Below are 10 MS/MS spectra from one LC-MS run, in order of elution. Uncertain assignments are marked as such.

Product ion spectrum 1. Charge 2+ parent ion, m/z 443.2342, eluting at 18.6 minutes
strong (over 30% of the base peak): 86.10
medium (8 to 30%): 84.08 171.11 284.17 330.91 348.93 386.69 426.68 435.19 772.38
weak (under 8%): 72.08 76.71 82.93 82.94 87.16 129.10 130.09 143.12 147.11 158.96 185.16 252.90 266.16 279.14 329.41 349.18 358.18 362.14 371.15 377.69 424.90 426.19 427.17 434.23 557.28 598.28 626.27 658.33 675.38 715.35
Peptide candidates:
  LGGTC[Carbamidomethyl]LHK (0.99)
PTMs: carbamidomethylation on C5
Theoretical neutral mass: 884.4538 Da
Source protein: Dihydrolipoyl dehydrogenase (BATR1942_10335, A0ABN3ZAN1)
Interpreted peaks: immonium K-NH3 at 84.08; immonium L/I at 86.10; y1-H2O+ at 129.10; y1-NH3+ at 130.09; a2+ at 143.12; y1+ at 147.11; b2+ at 171.11; y2-H2O+ at 266.16; y4++ at 279.14; y2+ at 284.17; y6-H2O++ at 349.18; y6++ at 358.18; y7-H2O++ at 377.69; y7++ at 386.69; precursor-H2O++ at 434.23; y4+ at 557.28; y5+ at 658.33; y6+ at 715.35; y7+ at 772.38

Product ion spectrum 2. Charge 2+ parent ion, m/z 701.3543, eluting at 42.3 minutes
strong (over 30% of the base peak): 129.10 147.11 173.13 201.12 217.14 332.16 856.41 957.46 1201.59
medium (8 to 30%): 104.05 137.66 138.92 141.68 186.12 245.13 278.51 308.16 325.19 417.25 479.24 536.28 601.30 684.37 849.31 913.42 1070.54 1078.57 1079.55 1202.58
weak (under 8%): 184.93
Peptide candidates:
  TVMITGDHVETAK (0.99)
PTMs: none
Theoretical neutral mass: 1400.6970 Da
Source protein: P-type calcium transport ATPase (BATR1942_05620, A0ABN3ZBE9)
Interpreted peaks: immonium M at 104.05; y1-H2O+ at 129.10; y1+ at 147.11; a2+ at 173.13; b2+ at 201.12; int MI-CO at 217.14; int MI at 245.13; b3+ at 332.16; y9++ at 479.24; y11++ at 601.30; y6+ at 684.37; y8+ at 856.41; y9+ at 957.46; y10+ at 1070.54; y11+ at 1201.59

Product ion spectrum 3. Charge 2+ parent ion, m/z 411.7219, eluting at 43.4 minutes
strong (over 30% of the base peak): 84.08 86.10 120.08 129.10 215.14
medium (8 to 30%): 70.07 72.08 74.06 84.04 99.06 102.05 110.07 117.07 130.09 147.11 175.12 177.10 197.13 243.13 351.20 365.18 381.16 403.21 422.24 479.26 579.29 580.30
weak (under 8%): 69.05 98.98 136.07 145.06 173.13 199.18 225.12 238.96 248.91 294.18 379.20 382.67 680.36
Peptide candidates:
  ELTGAGFK (0.99)
PTMs: none
Theoretical neutral mass: 821.4283 Da
Source protein: YphP (BATR1942_08780, A0ABM5LXP6)
Interpreted peaks: immonium T at 74.06; immonium E-H2O at 84.04; immonium K-NH3 at 84.08; immonium L/I at 86.10; a1+ at 102.05; immonium F at 120.08; y1-H2O+ at 129.10; y1-NH3+ at 130.09; y1+ at 147.11; a2+ at 215.14; b2-H2O+ at 225.12; b2+ at 243.13; y2+ at 294.18; y3+ at 351.20; precursor-NH3++ at 403.21; y4+ at 422.24; y5+ at 479.26; y6+ at 580.30

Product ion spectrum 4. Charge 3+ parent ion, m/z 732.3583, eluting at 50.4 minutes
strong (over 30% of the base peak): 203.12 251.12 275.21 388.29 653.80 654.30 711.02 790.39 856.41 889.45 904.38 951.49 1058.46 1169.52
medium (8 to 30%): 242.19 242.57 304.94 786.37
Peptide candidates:
  MVADHQM[Oxidation]LLNHVGDDDLKK (0.45)
  M[Oxidation]VADHQMLLNHVGDDDLKK (0.15)
The peaks do not settle the modification site.
Interpreted peaks for the first candidate: a2+ at 203.12; int LK at 242.19; y2+ at 275.21; y3+ at 388.29; b11++ at 653.80; b11++ isotope at 654.30; precursor-CH4SO+++ at 711.02; y7+ at 790.39; y8+ at 889.45; b16++ at 904.38; b10+ at 1169.52

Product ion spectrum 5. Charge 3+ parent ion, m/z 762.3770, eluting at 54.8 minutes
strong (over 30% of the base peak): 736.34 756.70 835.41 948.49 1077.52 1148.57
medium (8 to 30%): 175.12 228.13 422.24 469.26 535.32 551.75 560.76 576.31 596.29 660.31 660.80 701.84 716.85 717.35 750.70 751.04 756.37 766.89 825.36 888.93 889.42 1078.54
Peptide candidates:
  QTAAHHTDKFAELVC[Carbamidomethyl]SNSLR (0.90)
PTMs: carbamidomethylation on C15
Theoretical neutral mass: 2284.1019 Da
Source protein: Methylenetetrahydrofolate--tRNA-(uracil-5-)-methyltransferase TrmFO (trmFO, A0ABN3Z854)
Interpreted peaks: y1+ at 175.12; b10-NH3++ at 560.76; y5+ at 576.31; b11-NH3++ at 596.29; b12-H2O++ at 660.31; b12-NH3++ at 660.80; b13-H2O++ at 716.85; b13-NH3++ at 717.35; y6+ at 736.34; precursor-H2O+++ at 756.37; precursor-NH3+++ at 756.70; b14-NH3++ at 766.89; y7+ at 835.41; y15++ at 888.93; y8+ at 948.49; y9+ at 1077.52; y10+ at 1148.57

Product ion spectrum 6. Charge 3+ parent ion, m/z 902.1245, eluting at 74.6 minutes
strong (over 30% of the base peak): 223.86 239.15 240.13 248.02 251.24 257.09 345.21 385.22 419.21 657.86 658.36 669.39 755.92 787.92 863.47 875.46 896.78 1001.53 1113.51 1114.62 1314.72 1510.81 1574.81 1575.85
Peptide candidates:
  QKQSEEADTLPYPLQNTLTKPM[Oxidation]R (0.60)
Interpreted peaks: b2-H2O+ at 239.15; b2-NH3+ at 240.13; b3+ at 385.22; y3+ at 419.21; y11++ at 657.86; y11++ isotope at 658.36; y13++ at 787.92; b10-NH3+ at 1113.51; y11+ at 1314.72; y13+ at 1574.81

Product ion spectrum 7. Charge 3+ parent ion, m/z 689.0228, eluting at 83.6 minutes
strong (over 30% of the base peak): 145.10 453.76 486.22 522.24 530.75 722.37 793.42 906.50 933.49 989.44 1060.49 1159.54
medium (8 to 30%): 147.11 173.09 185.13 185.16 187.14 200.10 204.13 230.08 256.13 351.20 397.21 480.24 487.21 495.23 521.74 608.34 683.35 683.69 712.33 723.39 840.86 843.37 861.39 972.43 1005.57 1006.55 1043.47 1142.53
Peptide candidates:
  QAPRFEMEAVLANKEFGK (0.99)
PTMs: none
Theoretical neutral mass: 2064.0462 Da
Source protein: 2-cys peroxiredoxin (BATR1942_04875, A0ABM5LVR2)
Interpreted peaks: y1+ at 147.11; int LA at 185.13; b2+ at 200.10; y2+ at 204.13; y3+ at 351.20; y7++ at 397.21; y8++ at 453.76; y4+ at 480.24; b8-H2O++ at 486.22; b8++ at 495.23; b9-H2O++ at 521.74; b9-NH3++ at 522.24; b9++ at 530.75; y5+ at 608.34; precursor-NH3+++ at 683.35; b6-NH3+ at 712.33; y6+ at 722.37; y7+ at 793.42; b7-NH3+ at 843.37; y8+ at 906.50; y16++ at 933.49; b8-NH3+ at 972.43; b8+ at 989.44; y9+ at 1005.57; b9-NH3+ at 1043.47; b9+ at 1060.49; b10-NH3+ at 1142.53; b10+ at 1159.54

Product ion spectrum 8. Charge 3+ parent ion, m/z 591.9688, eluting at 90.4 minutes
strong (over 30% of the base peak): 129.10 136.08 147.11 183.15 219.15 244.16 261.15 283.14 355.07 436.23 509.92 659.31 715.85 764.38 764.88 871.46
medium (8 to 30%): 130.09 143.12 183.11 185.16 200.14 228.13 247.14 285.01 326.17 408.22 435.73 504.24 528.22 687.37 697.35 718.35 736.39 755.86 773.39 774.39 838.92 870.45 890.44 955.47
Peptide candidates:
  VFPLDTNNHNTLFGGK (0.90)
PTMs: none
Theoretical neutral mass: 1772.8846 Da
Source protein: YkhA (BATR1942_04200, A0ABN3Z8I7)
Interpreted peaks: y1-H2O+ at 129.10; y1-NH3+ at 130.09; y1+ at 147.11; a2+ at 219.15; b2+ at 247.14; y3+ at 261.15; int PLD at 326.17; y4+ at 408.22; y14+++ at 509.92; y12++ at 659.31; y13++ at 715.85; y7+ at 736.39; y14-NH3++ at 755.86; y14++ at 764.38; y14++ isotope at 764.88

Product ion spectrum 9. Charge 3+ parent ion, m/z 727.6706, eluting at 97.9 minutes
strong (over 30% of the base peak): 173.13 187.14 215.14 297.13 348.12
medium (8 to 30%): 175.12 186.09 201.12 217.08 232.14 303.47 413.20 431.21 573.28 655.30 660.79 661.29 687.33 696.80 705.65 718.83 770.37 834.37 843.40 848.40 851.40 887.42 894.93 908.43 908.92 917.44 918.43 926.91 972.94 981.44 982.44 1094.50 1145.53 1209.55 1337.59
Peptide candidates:
  SIQSAEEVQDLFM[Oxidation]NHNFR (0.99)
PTMs: oxidation on M13
Theoretical neutral mass: 2179.9957 Da
Source protein: Glycerol-3-phosphate dehydrogenase [NAD(P)+] (gpsA, A0ABM5LY45)
Interpreted peaks: a2+ at 173.13; y1+ at 175.12; b2+ at 201.12; y4+ at 573.28; y10-NH3++ at 660.79; y5+ at 687.33; y11++ at 718.83; y6-CH4SO+ at 770.37; y6+ at 834.37; y15++ at 926.91; y7+ at 981.44; y16-NH3++ at 982.44; y8+ at 1094.50; y9+ at 1209.55; y10+ at 1337.59

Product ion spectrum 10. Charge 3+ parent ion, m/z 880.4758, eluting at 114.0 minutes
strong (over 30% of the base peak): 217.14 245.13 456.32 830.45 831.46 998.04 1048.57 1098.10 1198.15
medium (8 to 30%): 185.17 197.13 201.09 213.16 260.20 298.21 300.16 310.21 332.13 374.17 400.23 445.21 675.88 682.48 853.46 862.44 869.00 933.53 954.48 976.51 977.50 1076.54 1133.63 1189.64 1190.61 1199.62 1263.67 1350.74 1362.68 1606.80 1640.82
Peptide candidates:
  LMEAVTEEAEASLNRTPDLLPVLK (0.90)
PTMs: none
Theoretical neutral mass: 2638.3888 Da
Source protein: Dihydroxyacetone/glyceraldehyde kinase (BATR1942_05715, A0ABM5LWF2)
Interpreted peaks: int VL-CO at 185.17; int PV at 197.13; int EA at 201.09; int VL at 213.16; a2+ at 217.14; b2+ at 245.13; y2+ at 260.20; int EAV at 300.16; int LPV at 310.21; int MEA at 332.13; b3+ at 374.17; b4+ at 445.21; y4+ at 456.32; y6+ at 682.48; y16++ at 869.00; y17++ at 933.53; y18++ at 998.04; y19++ at 1048.57; y20++ at 1098.10; y21++ at 1133.63; y22-NH3++ at 1189.64; b22++ at 1190.61; y22++ at 1198.15; y23++ at 1263.67

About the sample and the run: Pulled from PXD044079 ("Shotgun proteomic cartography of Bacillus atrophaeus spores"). Source species: Bacillus atrophaeus ATCC 9372. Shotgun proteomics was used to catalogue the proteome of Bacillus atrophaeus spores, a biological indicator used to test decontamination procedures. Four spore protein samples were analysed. Sample details: strain: ATCC 9372; material: spores; extract: SDS-PAGE single band, trypsin digest. The digest was prepared with trypsin. Measurements were performed with Q Exactive HF as the instrument.